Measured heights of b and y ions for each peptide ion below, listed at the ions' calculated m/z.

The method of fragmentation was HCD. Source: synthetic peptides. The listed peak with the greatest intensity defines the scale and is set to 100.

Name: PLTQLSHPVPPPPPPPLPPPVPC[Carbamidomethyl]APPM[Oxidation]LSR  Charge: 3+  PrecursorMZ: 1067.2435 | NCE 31
175.119;8% = y1
487.277;12% = b9(2+)
522.752;22% = y9(2+)
535.803;28% = b10(2+)
584.330;46% = b11(2+)
632.856;40% = b12(2+)
640.366;10% = b6
669.339;73% = y12(2+)
681.382;30% = b13(2+)
716.376;8% = y6
717.865;100% = y13(2+)
729.909;18% = b14(2+)
777.425;29% = b7
778.435;7% = b15(2+)
871.460;28% = y16(2+)
874.478;9% = b8
919.986;39% = y17(2+)
968.513;39% = y18(2+)
973.547;87% = b9
1017.039;22% = y19(2+)
1044.496;32% = y9
1167.652;7% = b11
1240.618;26% = y11
1264.705;12% = b12
1337.670;22% = y12
1361.758;7% = b13
1434.723;47% = y13
1644.860;8% = y15
1766.000;12% = b17

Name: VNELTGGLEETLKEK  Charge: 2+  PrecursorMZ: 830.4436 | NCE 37
147.113;19% = y1
214.119;87% = b2
276.155;14% = y2
343.161;100% = b3
404.250;33% = y3
456.245;3% = b4
517.334;19% = y4
552.301;3% = y10(2+)
602.825;3% = y11(2+)
618.382;26% = y5
747.425;18% = y6
876.467;21% = y7
1046.573;19% = y9
1103.594;55% = y10
1204.642;67% = y11
1317.726;16% = y12
1446.769;3% = y13

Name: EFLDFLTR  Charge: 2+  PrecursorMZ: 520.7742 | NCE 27
175.119;7% = y1
268.663;1% = y4(2+)
276.167;32% = y2
277.118;21% = b2
382.719;10% = y6(2+)
389.251;40% = y3
390.202;1% = b3
456.253;2% = y7(2+)
505.229;1% = b4
536.319;62% = y4
651.346;100% = y5
764.430;61% = y6
911.499;3% = y7

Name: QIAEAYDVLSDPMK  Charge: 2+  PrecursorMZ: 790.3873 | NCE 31
147.113;21% = y1
242.150;43% = b2
278.153;7% = y2
313.187;16% = b3
375.206;100% = y3
442.230;7% = b4
490.233;17% = y4
513.267;8% = b5
577.265;35% = y5
690.349;43% = y6
789.417;37% = y7
904.444;59% = y8
1067.508;79% = y9
1138.545;68% = y10
1267.588;36% = y11
1338.625;96% = y12
1451.709;3% = y13

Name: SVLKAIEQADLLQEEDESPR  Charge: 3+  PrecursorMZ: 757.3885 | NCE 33
175.119;13% = y1
187.108;26% = b2
272.172;34% = y2
300.192;6% = b3
359.204;38% = y3
371.229;2% = b7(2+)
428.287;2% = b4
435.258;11% = b8(2+)
470.777;4% = b9(2+)
488.246;41% = y4
495.212;2% = y8(2+)
499.324;15% = b5
528.290;18% = b10(2+)
603.273;37% = y5
612.408;25% = b6
732.316;60% = y6
741.451;20% = b7
861.358;95% = y7
940.546;6% = b9
989.417;100% = y8
1055.573;89% = b10
1102.501;40% = y9
1168.657;27% = b11
1215.585;7% = y10
1281.741;8% = b12
1330.612;2% = y11

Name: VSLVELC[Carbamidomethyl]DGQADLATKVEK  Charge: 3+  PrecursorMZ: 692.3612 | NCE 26
147.113;3% = y1
187.108;16% = b2
276.155;3% = y2
300.192;17% = b3
375.224;2% = y3
394.747;1% = y7(2+)
399.260;9% = b4
452.261;1% = y8(2+)
487.779;1% = y9(2+)
503.319;2% = y4
528.303;4% = b5
580.320;5% = y11(2+)
604.366;3% = y5
637.833;5% = y12(2+)
641.387;2% = b6
675.404;5% = y6
717.848;31% = y13(2+)
774.390;39% = y14(2+)
788.488;5% = y7
838.912;100% = y15(2+)
888.446;73% = y16(2+)
903.515;5% = y8
916.444;1% = b8
944.988;39% = y17(2+)
974.552;7% = y9
988.504;35% = y18(2+)
1159.632;5% = y11
1274.659;3% = y12
1434.689;1% = y13